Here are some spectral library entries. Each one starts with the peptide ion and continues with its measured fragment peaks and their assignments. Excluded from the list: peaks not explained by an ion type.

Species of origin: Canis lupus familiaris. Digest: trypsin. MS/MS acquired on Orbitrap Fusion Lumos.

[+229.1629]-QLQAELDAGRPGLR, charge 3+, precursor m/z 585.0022
102.055  57 <immonium E>
112.087  48 <immonium R-17>
155.081  53 <int. PG>
158.092  67 <y1-17>
175.118  428 <y1>
230.169  782 <tag ion>
330.232  111 <a1>
358.228  363 <b1>
425.251  133 <y4-17>
442.276  580 <y4>
471.311  299 <b2>
477.777  214 <y9(2+)>
579.329  113 <parent-17(3+)>
599.369  326 <b3>
638.371  168 <y6-17>
641.847  107 <y12(2+)>
670.407  341 <b4>
709.408  198 <y7-17>
726.434  1000 <y7>
781.425  98 <b13-17(2+)>
824.434  320 <y8-17>
937.516  110 <y9-17>
1027.557  314 <b7>
1137.602  103 <b9-18>
1395.769  168 <y13>
1465.792  112 <b12>
1550.882  149 <a13>
1578.871  125 <b13>
Assignment confidence: 99%

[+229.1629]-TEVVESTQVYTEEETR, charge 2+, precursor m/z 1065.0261
136.075  42 <immonium Y>
158.092  72 <y1-17>
175.119  187 <y1>
229.117  55 <int. EV>
230.170  464 <tag ion>
231.097  62 <int. TE>
259.140  55 <y2-17>
276.166  431 <y2>
303.223  185 <a1>
331.218  326 <b1>
405.210  90 <y3>
432.266  234 <a2>
460.261  1000 <b2>
531.334  142 <a3>
534.252  234 <y4>
559.330  535 <b3>
630.403  102 <a4>
658.398  374 <b4>
663.297  96 <y5>
764.339  104 <y6>
787.441  406 <b5>
856.469  73 <b6-18>
874.476  203 <b6>
927.402  143 <y7>
947.527  54 <a7>
957.511  92 <b7-18>
975.516  97 <b7>
1026.477  127 <y8>
1056.026  148 <parent-18(2+)>
1075.590  102 <a8>
1085.573  139 <b8-18>
1103.580  261 <b8>
1154.542  77 <y9>
1202.648  283 <b9>
1255.578  95 <y10>
1342.613  319 <y11>
1365.712  78 <b10>
1453.647  91 <y12-18>
1471.658  356 <y12>
1570.725  365 <y13>
1669.796  231 <y14>
1798.833  125 <y15>
Assignment confidence: 99%

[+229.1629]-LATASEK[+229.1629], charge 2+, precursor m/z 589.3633
230.170  1000 <tag ion>
315.259  156 <a1>
343.254  303 <b1>
376.275  465 <y1>
414.291  172 <b2>
505.319  90 <y2>
515.337  147 <b3>
580.357  542 <parent-18(2+)>
586.376  105 <b4>
592.352  143 <y3>
663.386  130 <y4>
673.409  73 <b5>
764.435  169 <y5>
802.452  141 <b6>
835.471  477 <y6>
Assignment confidence: 85%
Not ruled out: [+229.1629]-IATASEK[+229.1629], probability 15%

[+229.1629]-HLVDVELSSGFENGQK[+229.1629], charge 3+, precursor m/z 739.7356
102.055  17 <immonium E>
110.071  19 <immonium H>
120.080  132 <immonium F>
187.108  33 <int. VD-28>
215.103  29 <int. VD>
230.170  398 <tag ion>
249.123  38 <int. FE-28>
277.118  22 <int. FE>
290.195  35 <b3(2+)>
339.235  24 <a1>
344.145  35 <int. DVE>
367.229  190 <b1>
376.276  411 <y1>
397.242  130 <b5(2+)>
452.317  24 <a2>
452.758  37 <b6-18(2+)>
480.314  196 <b2>
487.307  30 <y2-17>
504.335  103 <y2>
509.300  25 <b7-18(2+)>
544.331  22 <y3-17>
552.819  52 <b8-18(2+)>
561.356  294 <y3>
579.382  209 <b3>
624.845  31 <b10-18(2+)>
658.373  37 <y4-17>
675.400  257 <y4>
694.409  1000 <b4>
765.480  80 <a5>
786.430  47 <y5-18>
793.477  240 <b5>
804.443  149 <y5>
894.527  25 <a6>
922.521  847 <b6>
934.480  24 <y6-17>
951.514  50 <y6>
991.513  36 <y7-17>
1008.534  70 <y7>
1035.605  145 <b7>
1078.536  42 <y8-17>
1095.560  44 <y8>
1104.633  38 <b8-18>
1122.640  49 <b8>
1182.599  68 <y9>
1248.688  59 <b10-18>
Assignment confidence: 99%

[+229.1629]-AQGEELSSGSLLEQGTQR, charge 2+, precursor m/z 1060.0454
158.092  84 <y1-17>
175.118  312 <y1>
230.170  1000 <tag ion>
273.212  390 <a1>
301.207  503 <b1>
401.271  166 <a2>
429.265  342 <b2>
461.246  172 <y4>
486.288  155 <b3>
572.279  152 <y5-17>
587.337  209 <a4>
589.306  398 <y5>
615.330  384 <b4>
716.377  271 <a5>
718.350  183 <y6>
744.372  845 <b5>
829.460  75 <a6>
831.434  126 <y7>
857.458  299 <b6>
944.495  213 <b7>
1031.525  189 <b8>
1088.558  302 <b9>
1157.570  151 <b10-18>
1175.587  443 <b10>
1260.662  89 <a11>
1262.635  427 <y12>
1270.645  126 <b11-18>
1288.661  172 <b11>
1375.724  438 <y13>
1401.738  222 <b12>
1504.761  277 <y14>
1530.790  183 <b13>
1690.832  235 <y16>
1801.867  121 <y17-17>
1818.880  142 <y17>
Assignment confidence: 99%